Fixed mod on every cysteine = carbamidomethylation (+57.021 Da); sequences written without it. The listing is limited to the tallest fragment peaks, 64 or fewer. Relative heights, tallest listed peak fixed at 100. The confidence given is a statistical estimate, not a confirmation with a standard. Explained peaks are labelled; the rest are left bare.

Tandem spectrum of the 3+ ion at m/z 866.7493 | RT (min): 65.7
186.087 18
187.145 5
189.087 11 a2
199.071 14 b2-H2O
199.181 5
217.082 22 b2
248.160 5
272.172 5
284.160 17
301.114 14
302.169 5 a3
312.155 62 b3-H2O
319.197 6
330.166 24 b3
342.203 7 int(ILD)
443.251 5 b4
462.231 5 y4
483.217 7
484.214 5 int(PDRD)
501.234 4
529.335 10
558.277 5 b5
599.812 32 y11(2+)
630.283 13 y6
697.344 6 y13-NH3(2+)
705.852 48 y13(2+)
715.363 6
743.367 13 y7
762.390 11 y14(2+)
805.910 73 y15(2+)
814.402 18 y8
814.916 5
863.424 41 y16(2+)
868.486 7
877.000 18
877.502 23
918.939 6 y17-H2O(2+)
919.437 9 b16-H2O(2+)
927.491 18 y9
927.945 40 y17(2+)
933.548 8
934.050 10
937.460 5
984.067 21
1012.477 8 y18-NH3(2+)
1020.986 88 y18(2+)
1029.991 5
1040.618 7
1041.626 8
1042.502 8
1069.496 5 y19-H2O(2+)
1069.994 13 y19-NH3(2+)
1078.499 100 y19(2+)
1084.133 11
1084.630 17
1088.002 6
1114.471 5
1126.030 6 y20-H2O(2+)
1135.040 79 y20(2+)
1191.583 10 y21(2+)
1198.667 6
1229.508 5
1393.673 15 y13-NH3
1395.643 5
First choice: DTILDWEDSLPDRDLALAD[Dehydrated]EASR
ID confidence: 0.85
Mods: dehydration on D19
Monoisotopic mass: 2597.2245 Da
Mass error: +0.6 ppm
Matched intensity: 74%
Bonds covered: 15 of 22
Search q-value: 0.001
Organism: Homo sapiens
Order not fixed by the main ion series: D1-T2, P11-D12, R13-D14, A18-D19, E20-R23

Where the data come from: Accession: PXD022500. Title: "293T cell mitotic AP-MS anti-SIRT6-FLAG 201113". The material is from Homo sapiens. The sample: strain: HEK293T; material: cells; treatment: paclitaxel (mitotic arrest); time: mitosis; medium: DMEM with 10% fetal bovine serum; extract: anti-FLAG immunoprecipitation, in-gel digest. Cleaved with trypsin. Note that the data were acquired on Q Exactive HF with HCD fragmentation.